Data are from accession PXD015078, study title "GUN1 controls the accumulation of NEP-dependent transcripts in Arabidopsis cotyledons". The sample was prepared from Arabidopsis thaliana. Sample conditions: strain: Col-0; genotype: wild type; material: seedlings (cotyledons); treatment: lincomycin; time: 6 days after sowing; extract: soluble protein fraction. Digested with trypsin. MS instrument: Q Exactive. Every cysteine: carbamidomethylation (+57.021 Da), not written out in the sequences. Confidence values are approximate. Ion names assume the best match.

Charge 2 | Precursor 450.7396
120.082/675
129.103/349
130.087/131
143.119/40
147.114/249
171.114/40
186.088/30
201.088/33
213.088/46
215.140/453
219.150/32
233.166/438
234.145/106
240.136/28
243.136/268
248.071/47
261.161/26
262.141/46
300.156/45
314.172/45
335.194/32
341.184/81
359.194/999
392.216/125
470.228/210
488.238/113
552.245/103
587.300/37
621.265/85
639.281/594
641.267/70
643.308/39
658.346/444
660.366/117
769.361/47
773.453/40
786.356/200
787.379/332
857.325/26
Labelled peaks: 147.114 -> y1+, 262.141 -> y2+, 359.194 -> y3+, 488.238 -> y4+, 587.300 -> y5+, 658.346 -> y6+, 787.379 -> y7+, 243.136 -> b2+, 314.172 -> b3+, 129.103 -> y1-H2O+, 130.087 -> y1-NH3+, 341.184 -> y3-H2O+, 470.228 -> y4-H2O+, 769.361 -> y7-H2O+, 215.140 -> a2+, 143.119 -> int AV-CO, 171.114 -> int AV, 201.088 -> int EA, 213.088 -> int PD, 300.156 -> int EAV
Proposed sequence: IEAVEPDK (99%)
Mods: none
Precursor error: +5.1 ppm
Intensity explained: 59%
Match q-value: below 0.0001
Neutral mass: 899.465 Da